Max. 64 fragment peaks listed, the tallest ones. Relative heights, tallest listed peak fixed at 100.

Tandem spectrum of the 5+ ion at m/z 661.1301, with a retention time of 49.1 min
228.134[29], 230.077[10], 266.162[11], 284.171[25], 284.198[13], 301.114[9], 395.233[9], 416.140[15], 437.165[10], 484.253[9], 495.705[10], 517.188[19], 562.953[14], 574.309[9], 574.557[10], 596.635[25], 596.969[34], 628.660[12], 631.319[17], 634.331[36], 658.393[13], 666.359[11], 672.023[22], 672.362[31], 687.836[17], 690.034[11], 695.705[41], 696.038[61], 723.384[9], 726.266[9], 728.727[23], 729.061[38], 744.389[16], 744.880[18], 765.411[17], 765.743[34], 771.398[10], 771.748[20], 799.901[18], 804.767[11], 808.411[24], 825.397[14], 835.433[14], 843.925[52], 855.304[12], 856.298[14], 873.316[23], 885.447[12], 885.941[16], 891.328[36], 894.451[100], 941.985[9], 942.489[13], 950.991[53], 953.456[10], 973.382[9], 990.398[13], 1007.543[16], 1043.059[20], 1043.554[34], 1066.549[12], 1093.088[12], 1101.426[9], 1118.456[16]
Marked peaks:
284.171 → y2
484.253 → y4
631.319 → y5
825.397 → y7
953.456 → y8
1066.549 → y9
687.836 → y11^2
808.411 → y13^2
843.925 → y14^2
562.953 → y14^3
894.451 → y15^2
596.635 → y15^3
950.991 → y16^2
634.331 → y16^3
1007.543 → y17^2
672.023 → y17^3
1043.059 → y18^2
695.705 → y18^3
728.727 → y19^3
301.114 → b3
416.140 → b4
517.188 → b5
891.328 → b9
990.398 → b10
1118.456 → b11
266.162 → y2-H2O
799.901 → y13-NH3^2
885.447 → y15-H2O^2
885.941 → y15-NH3^2
941.985 → y16-H2O^2
873.316 → b9-H2O
973.382 → b10-NH3
1101.426 → b11-NH3
228.134 → internal VQ
230.077 → internal ND
284.198 → internal VAL
596.969 → y15^3 13C
672.362 → y17^3 13C
696.038 → y18^3 13C
729.061 → y19^3 13C
942.489 → y16-H2O^2 13C
1043.554 → y18^2 13C
Match: DANDTGSTEVQVALLTAQINH(+57.02)LQGHFAEHK - 0.70 or none of these - 0.30
Measured neutral mass: 3300.614 Da

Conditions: Conditions of this sample: method: data-dependent acquisition. Protein cleavage by trypsin. Fragmentation method: HCD.